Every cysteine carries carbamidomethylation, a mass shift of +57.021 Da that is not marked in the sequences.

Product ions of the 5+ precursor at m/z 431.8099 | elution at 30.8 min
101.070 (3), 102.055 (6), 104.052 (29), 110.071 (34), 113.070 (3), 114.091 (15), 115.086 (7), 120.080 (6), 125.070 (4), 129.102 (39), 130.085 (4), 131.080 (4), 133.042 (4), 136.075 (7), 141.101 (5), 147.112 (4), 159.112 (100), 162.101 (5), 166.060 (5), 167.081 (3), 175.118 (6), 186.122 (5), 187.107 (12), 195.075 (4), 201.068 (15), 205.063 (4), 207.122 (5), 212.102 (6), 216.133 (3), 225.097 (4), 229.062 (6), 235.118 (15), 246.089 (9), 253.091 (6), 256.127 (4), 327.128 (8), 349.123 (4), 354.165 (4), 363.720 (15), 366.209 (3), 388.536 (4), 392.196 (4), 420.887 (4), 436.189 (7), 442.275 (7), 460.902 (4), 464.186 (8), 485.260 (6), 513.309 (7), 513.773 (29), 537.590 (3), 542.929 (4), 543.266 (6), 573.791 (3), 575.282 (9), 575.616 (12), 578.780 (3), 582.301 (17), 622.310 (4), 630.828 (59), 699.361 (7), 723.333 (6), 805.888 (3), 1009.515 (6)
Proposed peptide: SVMNPNDHPHGGGEGRAPIGR (99%)
Elemental formula: C88H139N33O29S | Mass error: -0.3 ppm | Explained intensity: 69% | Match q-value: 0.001 | Species: Bacillus subtilis | Observed mass: 2154.013 Da | Order not shown by the fragments: S1-V2, M3-N4, N6-D7, G12-E14, G15-R16, P18-G20
Explained peaks:
- 175.118: y(1)+ +R
- 442.275: y(4)+ +PIG
- 513.309: y(5)+ +A
- 363.720: y(7)++ +GR
- 485.260: y(10)++ +GGE
- 513.773: y(11)++ +G
- 582.301: y(12)++ +H
- 388.536: y(12)+++
- 630.828: y(13)++ +P
- 420.887: y(13)+++
- 699.361: y(14)++ +H
- 542.929: y(16)+++ +ND
- 575.282: y(17)+++ +P
- 187.107: b(2)+ +SV
- 1009.515: y(11)-NH3+
- 573.791: y(12)-NH3++
- 622.310: y(13)-NH3++
- 159.112: a(2)+
- 207.122: int(HP-CO)
- 212.102: int(NP)
- 225.097: int(DH-CO)
- 235.118: int(HP)
- 246.089: int(MN)
- 253.091: int(DH)
- 327.128: int(PND)
- 464.186: int(PNDH)
- 102.055: imm. E
- 104.052: imm. M
- 110.071: imm. H
- 543.266: y(16)+++ isotope
- 575.616: y(17)+++ isotope

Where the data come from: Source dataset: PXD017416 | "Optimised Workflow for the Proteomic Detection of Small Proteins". In terms of species, the sample is from Bacillus subtilis subsp. subtilis str. 168. Conditions of this sample: strain: 168 trp+; material: cells (intracellular proteins); extract: Lys-C digest; method: Q Exactive, HCD. The method of fragmentation was HCD.